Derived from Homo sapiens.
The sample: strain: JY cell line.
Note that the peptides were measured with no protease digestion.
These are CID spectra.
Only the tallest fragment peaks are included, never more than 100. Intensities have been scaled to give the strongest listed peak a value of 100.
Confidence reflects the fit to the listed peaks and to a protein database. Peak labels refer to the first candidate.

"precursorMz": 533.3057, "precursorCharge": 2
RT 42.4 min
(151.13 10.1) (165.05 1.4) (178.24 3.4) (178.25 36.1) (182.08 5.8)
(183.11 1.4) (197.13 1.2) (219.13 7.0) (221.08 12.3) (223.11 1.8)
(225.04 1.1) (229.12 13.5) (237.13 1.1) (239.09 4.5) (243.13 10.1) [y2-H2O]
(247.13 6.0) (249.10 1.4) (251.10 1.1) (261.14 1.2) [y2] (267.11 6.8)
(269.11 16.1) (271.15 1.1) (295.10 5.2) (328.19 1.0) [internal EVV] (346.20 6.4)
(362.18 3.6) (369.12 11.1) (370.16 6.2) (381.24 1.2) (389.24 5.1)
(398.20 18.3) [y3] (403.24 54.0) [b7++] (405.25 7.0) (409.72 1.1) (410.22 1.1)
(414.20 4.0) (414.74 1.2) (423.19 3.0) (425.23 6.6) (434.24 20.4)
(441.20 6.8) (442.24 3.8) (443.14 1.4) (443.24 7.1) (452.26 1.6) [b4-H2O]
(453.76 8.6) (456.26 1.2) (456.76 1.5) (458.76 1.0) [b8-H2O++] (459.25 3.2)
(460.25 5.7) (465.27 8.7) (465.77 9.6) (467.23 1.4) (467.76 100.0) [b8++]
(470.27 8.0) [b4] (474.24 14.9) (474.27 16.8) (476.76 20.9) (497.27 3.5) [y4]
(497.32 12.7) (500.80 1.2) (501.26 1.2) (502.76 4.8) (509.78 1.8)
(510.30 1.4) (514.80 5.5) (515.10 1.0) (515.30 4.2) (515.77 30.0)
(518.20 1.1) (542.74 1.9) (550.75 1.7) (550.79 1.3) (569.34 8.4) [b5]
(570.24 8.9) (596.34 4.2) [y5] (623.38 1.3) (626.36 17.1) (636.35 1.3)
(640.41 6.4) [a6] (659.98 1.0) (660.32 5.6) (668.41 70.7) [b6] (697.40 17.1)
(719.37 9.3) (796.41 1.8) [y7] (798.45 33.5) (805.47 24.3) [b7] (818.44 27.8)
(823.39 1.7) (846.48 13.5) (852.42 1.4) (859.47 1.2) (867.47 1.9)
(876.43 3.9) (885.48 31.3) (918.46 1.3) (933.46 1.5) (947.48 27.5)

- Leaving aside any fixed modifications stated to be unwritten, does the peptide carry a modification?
  Nope.

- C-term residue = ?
  Leucine or isoleucine [L/I].

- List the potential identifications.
    RLAEVVHEL	99%

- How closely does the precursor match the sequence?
  A theoretical m/z of 533.3062 puts the error at -0.9 ppm.

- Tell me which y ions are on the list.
  y2, y3, y4, y5 and y7.

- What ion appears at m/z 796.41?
  m/z 796.41 = y7; the last 7 residues (AEVVHEL), charge 1+.

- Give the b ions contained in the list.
  b4, b5, b6, b7 and b8.